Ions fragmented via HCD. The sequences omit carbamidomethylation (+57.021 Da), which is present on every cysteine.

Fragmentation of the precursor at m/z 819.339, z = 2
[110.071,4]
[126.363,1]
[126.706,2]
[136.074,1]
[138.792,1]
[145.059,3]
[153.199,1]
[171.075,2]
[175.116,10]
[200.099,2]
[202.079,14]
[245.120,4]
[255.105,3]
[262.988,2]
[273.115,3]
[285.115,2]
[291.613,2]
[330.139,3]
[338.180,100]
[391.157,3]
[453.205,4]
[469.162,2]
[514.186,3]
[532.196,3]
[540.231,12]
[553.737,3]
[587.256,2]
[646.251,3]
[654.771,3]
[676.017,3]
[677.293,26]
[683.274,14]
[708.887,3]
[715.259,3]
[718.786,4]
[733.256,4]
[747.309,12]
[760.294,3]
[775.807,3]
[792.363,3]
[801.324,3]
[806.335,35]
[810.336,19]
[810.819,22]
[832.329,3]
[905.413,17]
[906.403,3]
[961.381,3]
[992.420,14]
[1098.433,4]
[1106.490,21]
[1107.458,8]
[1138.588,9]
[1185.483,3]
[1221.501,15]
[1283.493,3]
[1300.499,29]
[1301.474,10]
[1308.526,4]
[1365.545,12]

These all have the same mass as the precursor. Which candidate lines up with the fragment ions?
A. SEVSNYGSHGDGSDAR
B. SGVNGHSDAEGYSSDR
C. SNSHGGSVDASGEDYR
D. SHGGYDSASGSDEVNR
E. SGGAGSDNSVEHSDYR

Option E. b and y ions that find a matching peak: 2 for A, 3 for B, 6 for C, 1 for D and 26 for E.

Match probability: 99%
Matched peaks:
175.116 y(1) +R
338.180 y(2) +Y
453.205 y(3) +D
540.231 y(4) +S
677.293 y(5) +H
806.335 y(6) +E
905.413 y(7) +V
992.420 y(8) +S
1106.490 y(9) +N
553.737 y(9)++
1221.501 y(10) +D
1308.526 y(11) +S
654.771 y(11)++
1365.545 y(12) +G
683.274 y(12)++
718.786 y(13)++ +A
747.309 y(14)++ +G
775.807 y(15)++ +G
145.059 b(2) +SG
202.079 b(3) +G
273.115 b(4) +A
330.139 b(5) +G
532.196 b(7) +SD
646.251 b(8) +N
733.256 b(9) +S
832.329 b(10) +V
961.381 b(11) +E
1098.433 b(12) +H
1185.483 b(13) +S
1300.499 b(14) +D
255.105 b(4)-H2O
514.186 b(7)-H2O
715.259 b(9)-H2O
1283.493 b(14)-NH3
245.120 a(4)
810.336 precursor-H2O++
810.819 precursor-NH3++
469.162 internal EHSD
110.071 immonium H
136.074 immonium Y